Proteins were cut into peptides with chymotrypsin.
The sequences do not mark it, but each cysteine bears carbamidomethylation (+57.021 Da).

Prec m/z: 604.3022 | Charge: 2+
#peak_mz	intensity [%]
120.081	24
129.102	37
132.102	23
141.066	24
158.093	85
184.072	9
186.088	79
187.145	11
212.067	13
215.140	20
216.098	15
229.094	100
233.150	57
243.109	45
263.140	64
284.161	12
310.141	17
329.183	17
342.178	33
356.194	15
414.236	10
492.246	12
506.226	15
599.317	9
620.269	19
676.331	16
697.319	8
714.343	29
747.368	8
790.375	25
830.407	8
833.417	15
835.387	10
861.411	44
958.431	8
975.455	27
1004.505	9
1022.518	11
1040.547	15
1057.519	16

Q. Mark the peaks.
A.
y1	132.102
y2	233.150
y9	1022.518
b2	186.088
b3	243.109
b4	356.194
b6	599.317
b7	714.343
b8	861.411
b9	975.455
y2-H2O	215.140
y3-H2O	329.183
y7-NH3	835.387
y9-H2O	1004.505
b7-NH3	697.319
b9-NH3	958.431
a2	158.093
a8	833.417
int. NT	216.098
int. GLKD	414.236
int. KDDF	506.226
imm(F)	120.081

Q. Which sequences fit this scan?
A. NAGLKDDFNTL [0.99]

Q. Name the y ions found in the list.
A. y1, y2 and y9.